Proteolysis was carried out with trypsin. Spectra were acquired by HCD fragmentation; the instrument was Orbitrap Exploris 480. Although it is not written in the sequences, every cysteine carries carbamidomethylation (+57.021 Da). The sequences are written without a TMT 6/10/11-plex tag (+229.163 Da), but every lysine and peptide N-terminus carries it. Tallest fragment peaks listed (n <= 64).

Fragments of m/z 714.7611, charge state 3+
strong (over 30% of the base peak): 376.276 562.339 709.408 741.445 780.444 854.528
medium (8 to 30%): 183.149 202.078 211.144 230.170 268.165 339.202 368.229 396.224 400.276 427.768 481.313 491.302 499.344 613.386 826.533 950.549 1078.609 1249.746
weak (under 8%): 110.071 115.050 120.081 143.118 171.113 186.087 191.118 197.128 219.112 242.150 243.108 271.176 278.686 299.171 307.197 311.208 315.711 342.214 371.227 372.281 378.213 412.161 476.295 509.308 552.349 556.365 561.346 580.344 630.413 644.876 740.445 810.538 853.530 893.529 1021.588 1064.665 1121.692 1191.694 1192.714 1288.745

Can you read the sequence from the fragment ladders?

From precursor m/z 714.7611 and charge 3+, the neutral mass comes to 2141.261 Da.

y fragments, read from the C-terminus, starting with one water and one proton (19.018):
y1 376.276: +357.258 = K(+229.16)
y2 491.302: +115.026 = D
y3 562.339: +71.037 = A
y4 709.408: +147.069 = F
y5 780.444: +71.036 = A
y6 893.529: +113.085 = L/I
y7 950.549: +57.020 = G
y8 1021.588: +71.039 = A
y9 1078.609: +57.021 = G
y10 1191.694: +113.085 = L/I
y11 1288.745: +97.051 = P
From: last y ion; to: whole peptide (MH+); difference: 853.52 = unidentified residues

b series, N-terminal end first, starting from the mass of a proton (1.007):
b2 400.276: +399.269 = tentatively A + V, or G + L/I, after taking off the terminal +229.16, order unknown
b3 499.344: +99.068 = V
b4 556.365: +57.021 = G
b5 613.386: +57.021 = G
b6 741.445: +128.059 = Q
b7 854.528: +113.083 = L/I
b9 1064.665: +210.137 = tentatively L/I + P, order unknown
b10 1121.692: +57.027 = G
b11 1192.714: +71.022 = A
b12 1249.746: +57.032 = G

These steps get as far as [399.269 Da]VGGQLPLGAGLAFADK, leaving the gaps open. L stands for leucine or isoleucine, which have the same mass.

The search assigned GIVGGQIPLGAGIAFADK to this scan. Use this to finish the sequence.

The gap of 399.269 is [TMT6plex]-GI, calculated 399.268.
Whole peptide: calculated 2141.261 Da, measured 2141.261.

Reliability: 0.99
Matched peaks: 115.050 is internal GG; 120.081 is imm. F; 143.118 is internal LG-CO; 171.113 is internal LG; 183.149 is internal IP-CO; 186.087 is internal GQ; 191.118 is internal AF-CO; 211.144 is internal IP; 219.112 is internal AF; 230.170 is whole tag; 242.150 is internal QI; 243.108 is internal GGQ; 268.165 is internal PLG; 299.171 is internal GQI; 339.202 is internal QIP; 372.281 is a(2); 376.276 is y(1); 396.224 is internal GQIP; 400.276 is b(2); 491.302 is y(2); 499.344 is b(3); 509.308 is internal PLGAGI; 556.365 is b(4); 562.339 is y(3); 613.386 is b(5); 644.876 is y(11)²⁺; 709.408 is y(4); 741.445 is b(6); 780.444 is y(5); 826.533 is a(7); 854.528 is b(7); 893.529 is y(6); 950.549 is y(7); 1021.588 is y(8); 1064.665 is b(9); 1078.609 is y(9); 1121.692 is b(10); 1191.694 is y(10); 1192.714 is b(11); 1249.746 is b(12); 1288.745 is y(11)